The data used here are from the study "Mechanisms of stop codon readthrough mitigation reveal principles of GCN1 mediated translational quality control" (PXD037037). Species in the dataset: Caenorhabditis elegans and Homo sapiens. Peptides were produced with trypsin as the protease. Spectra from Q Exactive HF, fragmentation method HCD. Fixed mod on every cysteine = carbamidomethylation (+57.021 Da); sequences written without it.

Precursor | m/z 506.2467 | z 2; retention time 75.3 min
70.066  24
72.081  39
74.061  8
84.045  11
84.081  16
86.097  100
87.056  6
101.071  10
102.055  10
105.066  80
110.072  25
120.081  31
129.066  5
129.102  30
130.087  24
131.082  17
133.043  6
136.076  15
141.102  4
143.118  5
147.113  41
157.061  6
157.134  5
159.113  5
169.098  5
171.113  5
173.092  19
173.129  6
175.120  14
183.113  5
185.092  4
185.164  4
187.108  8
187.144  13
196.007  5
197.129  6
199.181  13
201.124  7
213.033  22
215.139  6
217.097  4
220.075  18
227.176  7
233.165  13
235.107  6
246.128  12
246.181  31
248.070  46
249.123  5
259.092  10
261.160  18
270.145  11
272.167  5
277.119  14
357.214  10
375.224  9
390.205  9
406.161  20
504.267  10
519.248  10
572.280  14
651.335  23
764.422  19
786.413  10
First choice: SCLFEEVK [almost certain, 99%]
Modifications: only the fixed ones | Mass error: +4.5 ppm | Bond coverage: 6 of 7 | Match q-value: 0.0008 | Organism: Caenorhabditis elegans | Precursor neutral mass: 1010.479 Da | Stretches of unproven order: S1-C2
Matched peaks: imm(V) 72.081, imm(E-H2O) 84.045, imm(K-NH3) 84.081, imm(L/I) 86.097, imm(E) 102.055, imm(F) 120.081, y1-H2O 129.102, y1-NH3 130.087, imm(C(cam)) 133.043, y1 147.113, a2 220.075, internal LF-CO 233.165, y2 246.181, b2 248.070, internal FE-CO 249.123, internal EE 259.092, internal LF 261.160, internal FE 277.119, y3-H2O 357.214, y3 375.224, internal LFE 390.205, internal FEE 406.161, y4 504.267, internal LFEE 519.248, y5 651.335, y6 764.422